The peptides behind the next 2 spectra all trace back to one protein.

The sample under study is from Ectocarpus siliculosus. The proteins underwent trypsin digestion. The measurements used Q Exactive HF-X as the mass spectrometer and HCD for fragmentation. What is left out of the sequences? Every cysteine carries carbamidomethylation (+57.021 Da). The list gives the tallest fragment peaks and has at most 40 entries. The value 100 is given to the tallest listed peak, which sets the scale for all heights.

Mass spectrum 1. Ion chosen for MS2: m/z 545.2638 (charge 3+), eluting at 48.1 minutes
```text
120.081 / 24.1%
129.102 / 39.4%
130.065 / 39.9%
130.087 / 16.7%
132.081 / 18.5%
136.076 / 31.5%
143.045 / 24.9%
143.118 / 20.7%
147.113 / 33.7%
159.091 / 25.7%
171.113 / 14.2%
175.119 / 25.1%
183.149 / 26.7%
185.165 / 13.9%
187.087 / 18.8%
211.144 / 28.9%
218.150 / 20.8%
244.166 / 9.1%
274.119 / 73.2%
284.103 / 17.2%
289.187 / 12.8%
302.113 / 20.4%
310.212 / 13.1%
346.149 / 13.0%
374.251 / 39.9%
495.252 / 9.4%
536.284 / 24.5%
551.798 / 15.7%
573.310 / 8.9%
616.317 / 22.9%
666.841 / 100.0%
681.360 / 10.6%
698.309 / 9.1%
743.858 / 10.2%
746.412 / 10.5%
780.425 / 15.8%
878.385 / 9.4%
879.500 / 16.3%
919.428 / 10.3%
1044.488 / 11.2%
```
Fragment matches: 129.102 (y1-H2O), 130.087 (y1-NH3), 143.118 (int VA-CO), 147.113 (y1), 159.091 (immonium W), 171.113 (int VA), 218.150 (y2), 274.119 (a2), 284.103 (b2-H2O), 289.187 (y3), 302.113 (b2), 551.798 (y11^2+), 616.317 (y12^2+), 666.841 (y13^2+)
Shortlist:
* DWTEDRVAATAEAAK [confident]

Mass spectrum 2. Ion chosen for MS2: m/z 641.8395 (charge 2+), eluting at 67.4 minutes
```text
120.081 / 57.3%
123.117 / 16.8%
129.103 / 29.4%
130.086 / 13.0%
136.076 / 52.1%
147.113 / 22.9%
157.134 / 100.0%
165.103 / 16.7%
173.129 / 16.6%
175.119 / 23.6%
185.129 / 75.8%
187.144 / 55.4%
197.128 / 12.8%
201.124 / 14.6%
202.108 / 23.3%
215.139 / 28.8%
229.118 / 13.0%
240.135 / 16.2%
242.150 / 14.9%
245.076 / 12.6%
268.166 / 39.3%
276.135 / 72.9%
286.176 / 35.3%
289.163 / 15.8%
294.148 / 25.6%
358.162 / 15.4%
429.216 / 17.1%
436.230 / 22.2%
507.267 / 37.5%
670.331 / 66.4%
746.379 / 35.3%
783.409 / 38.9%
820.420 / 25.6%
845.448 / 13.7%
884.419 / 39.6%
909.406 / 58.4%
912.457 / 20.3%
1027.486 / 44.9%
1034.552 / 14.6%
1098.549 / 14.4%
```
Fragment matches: 120.081 (immonium F), 129.103 (y1-H2O), 130.086 (y1-NH3), 147.113 (y1), 157.134 (a2), 185.129 (b2), 268.166 (b3-H2O), 286.176 (b3), 294.148 (y2), 820.420 (y7-CH4SO), 884.419 (y7), 1034.552 (y9-CH4SO), 1098.549 (y9)
Shortlist:
* ALTLTDNFLM[+15.9949]K [confident]

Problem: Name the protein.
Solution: RNA recognition motif-containing protein (Esi_0080_0116, D7G7E1).

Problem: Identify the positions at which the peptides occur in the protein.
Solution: ALTLTDNFLMK (178-188), DWTEDRVAATAEAAK (189-203).

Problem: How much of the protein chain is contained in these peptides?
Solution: Coverage = 26/346 residues = 8%.